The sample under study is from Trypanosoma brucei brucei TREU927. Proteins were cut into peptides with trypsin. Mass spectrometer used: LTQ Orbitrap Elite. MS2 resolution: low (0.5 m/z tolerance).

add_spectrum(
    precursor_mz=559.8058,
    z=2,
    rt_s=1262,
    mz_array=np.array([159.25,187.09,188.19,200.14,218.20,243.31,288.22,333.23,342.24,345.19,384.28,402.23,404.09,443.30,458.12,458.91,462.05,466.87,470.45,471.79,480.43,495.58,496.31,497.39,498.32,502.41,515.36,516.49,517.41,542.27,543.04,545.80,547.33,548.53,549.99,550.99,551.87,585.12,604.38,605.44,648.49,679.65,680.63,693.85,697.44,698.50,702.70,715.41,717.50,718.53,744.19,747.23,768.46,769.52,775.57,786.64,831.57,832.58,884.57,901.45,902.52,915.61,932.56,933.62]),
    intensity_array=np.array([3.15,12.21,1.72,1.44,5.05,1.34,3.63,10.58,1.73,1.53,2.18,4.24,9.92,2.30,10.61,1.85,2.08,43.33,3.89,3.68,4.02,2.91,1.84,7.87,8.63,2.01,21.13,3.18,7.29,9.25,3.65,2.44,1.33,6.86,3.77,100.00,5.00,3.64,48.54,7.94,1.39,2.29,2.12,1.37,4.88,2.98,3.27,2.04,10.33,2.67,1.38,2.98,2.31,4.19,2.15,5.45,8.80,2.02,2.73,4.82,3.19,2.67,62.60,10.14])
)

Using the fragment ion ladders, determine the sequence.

From precursor m/z 559.8058 and charge 2+, the neutral mass comes to 1117.597 Da.

From a start of water plus a proton (19.018), the y ions read from the C-terminal end:
y2 218.20: +199.18 = a gap that may be A + K/Q (this step gives no order)
y3 333.23: +115.03 = D
y4 404.09: +70.86 = A
y5 517.41: +113.32 = L/I
y6 604.38: +86.97 = S
y7 717.50: +113.12 = L/I
y8 831.57: +114.07 = N
y9 932.56: +100.99 = T
From the last y ion to the intact peptide (MH+): 186.04 = a gap that may be W, or A + D, or E + G, or S + V (this step gives no order)

b ladder from the N-terminus, baseline proton = 1.007:
b? 187.09: +186.08 = a gap that may be W, or A + D, or E + G, or S + V (this step gives no order)
b? 288.22: +101.13 = T
b? 402.23: +114.01 = N
b? 515.36: +113.13 = L/I
b? 715.41: +200.05 = a gap that may be A + E, or L/I + S, or T + V (this step gives no order)
b? 901.45: +186.04 = a gap that may be W, or A + D, or E + G, or S + V (this step gives no order)
What remains between the final b ion and the whole peptide (MH+, less water)? 199.14 = a gap that may be A + K/Q (this step gives no order)

These steps get as far as [186.08 Da]TNLSLAD[199.18 Da], leaving the gaps open. Leu and Ile weigh the same, so both are written L.

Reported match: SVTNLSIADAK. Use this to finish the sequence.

SV weighs 186.100, for the gap of 186.08.
AK weighs 199.132, for the gap of 199.18.
Total: 1117.598 Da calculated, 1117.597 Da from the precursor.

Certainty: 0.99
Annotated peaks: 159.25 a(2) | 187.09 b(2) | 200.14 y(2)-H2O | 218.20 y(2) | 288.22 b(3) | 333.23 y(3) | 384.28 b(4)-H2O | 402.23 b(4) | 404.09 y(4) | 466.87 y(9)^2 | 497.39 b(5)-H2O | 498.32 b(5)-NH3 | 515.36 b(5) | 517.41 y(5) | 550.99 prec-H2O^2 | 604.38 y(6) | 605.44 y(6) iso1 | 697.44 b(7)-H2O | 715.41 b(7) | 717.50 y(7) | 718.53 y(7) iso1 | 768.46 b(8)-H2O | 769.52 b(8)-NH3 | 831.57 y(8) | 832.58 y(8) iso1 | 884.57 b(9)-NH3 | 901.45 b(9) | 902.52 b(9) iso1 | 915.61 y(9)-NH3 | 932.56 y(9) | 933.62 y(9) iso1